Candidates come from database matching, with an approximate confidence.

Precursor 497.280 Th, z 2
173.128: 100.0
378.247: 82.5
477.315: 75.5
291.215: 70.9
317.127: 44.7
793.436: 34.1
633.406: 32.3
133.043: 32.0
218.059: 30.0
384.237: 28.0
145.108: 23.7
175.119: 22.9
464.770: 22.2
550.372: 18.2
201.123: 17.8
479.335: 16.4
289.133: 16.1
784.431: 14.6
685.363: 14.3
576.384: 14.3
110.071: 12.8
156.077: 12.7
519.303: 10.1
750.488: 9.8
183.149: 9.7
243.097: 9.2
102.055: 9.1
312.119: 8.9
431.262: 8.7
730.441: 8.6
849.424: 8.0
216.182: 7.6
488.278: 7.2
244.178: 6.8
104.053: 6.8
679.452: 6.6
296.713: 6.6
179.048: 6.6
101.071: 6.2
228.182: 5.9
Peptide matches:
- TVC(cam)GVVSK(itraq4) (99%)
Elemental formula: C39[13C]3H76N11[15N]O13S; Share of listed intensity explained: 64%; Cleavages seen: 6 of 7; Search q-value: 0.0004; Species: Mus musculus; Stretches of unproven order: T1-V2
Peak annotations: imm. C(cam) = 133.043; tag ion = 145.108; a2 = 173.128; b2 = 201.123; int C(cam)G = 218.059; y1 = 291.215; int VC(cam)G = 317.127; y2 = 378.247; y3 = 477.315; p-H2O++ = 488.278; y4 = 576.384; y5 = 633.406; y6 = 793.436

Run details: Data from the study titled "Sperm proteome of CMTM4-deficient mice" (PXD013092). This sample is of Mus musculus origin. The sample: material: sperm; itraq mix: Cmtm4 knockout and wild type. The digesting enzyme was trypsin. The instrument was Q Exactive.